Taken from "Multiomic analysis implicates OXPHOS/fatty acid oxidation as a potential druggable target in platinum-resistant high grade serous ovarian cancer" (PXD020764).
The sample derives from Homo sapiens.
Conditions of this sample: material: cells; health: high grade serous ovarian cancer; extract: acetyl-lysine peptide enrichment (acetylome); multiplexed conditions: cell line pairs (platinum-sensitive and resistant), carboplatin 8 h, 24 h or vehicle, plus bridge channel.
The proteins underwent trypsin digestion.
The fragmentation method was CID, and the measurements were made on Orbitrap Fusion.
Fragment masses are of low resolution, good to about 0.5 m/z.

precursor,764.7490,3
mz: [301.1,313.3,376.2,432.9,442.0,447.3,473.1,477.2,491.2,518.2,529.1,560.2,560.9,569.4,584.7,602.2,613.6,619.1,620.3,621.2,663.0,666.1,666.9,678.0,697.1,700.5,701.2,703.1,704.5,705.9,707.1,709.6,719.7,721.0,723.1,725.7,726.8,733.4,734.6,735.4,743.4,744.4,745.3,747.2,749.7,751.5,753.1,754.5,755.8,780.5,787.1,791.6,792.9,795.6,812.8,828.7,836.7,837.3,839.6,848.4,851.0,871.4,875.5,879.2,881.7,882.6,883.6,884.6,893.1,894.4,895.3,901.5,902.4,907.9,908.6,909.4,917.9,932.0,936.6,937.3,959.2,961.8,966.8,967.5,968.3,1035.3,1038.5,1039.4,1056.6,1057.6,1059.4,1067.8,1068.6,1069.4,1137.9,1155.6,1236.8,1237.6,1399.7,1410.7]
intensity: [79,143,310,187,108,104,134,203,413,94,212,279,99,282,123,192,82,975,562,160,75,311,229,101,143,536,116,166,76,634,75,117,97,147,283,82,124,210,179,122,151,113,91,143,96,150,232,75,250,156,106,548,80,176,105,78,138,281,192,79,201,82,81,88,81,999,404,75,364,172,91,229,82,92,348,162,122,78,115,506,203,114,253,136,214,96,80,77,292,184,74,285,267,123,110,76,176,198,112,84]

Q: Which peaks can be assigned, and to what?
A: 376.2 [y1 +K[TMT6plex]] | 491.2 [y2 +D] | 733.4 [y4 +IE] | 447.3 [y5(2+) +C[Carbamidomethyl]] | 1056.6 [y6 +Y] | 1155.6 [y7 +V] | 1410.7 [y10 +PSA] | 705.9 [y10(2+)] | 301.1 [b1 +[TMT6plex]-A] | 882.6 [b6] | 569.4 [b9(2+) +PSA] | 1236.8 [b10 +V] | 619.1 [b10(2+)] | 1399.7 [b11 +Y] | 700.5 [b11(2+)] | 780.5 [b12(2+) +C[Carbamidomethyl]] | 901.5 [b14(2+) +IE] | 959.2 [b15(2+) +D] | 602.2 [y3-H2O] | 893.1 [y5 or b14-NH3(2+)] | 883.6 [b6 isotope] | 1057.6 [y6 isotope]

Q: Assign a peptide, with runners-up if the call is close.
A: [TMT6plex]-APNK[Acetyl]SLPSAVYC[Carbamidomethyl]IEDK[TMT6plex] (very strong, 99%)

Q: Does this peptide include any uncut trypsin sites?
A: Zero missed sites.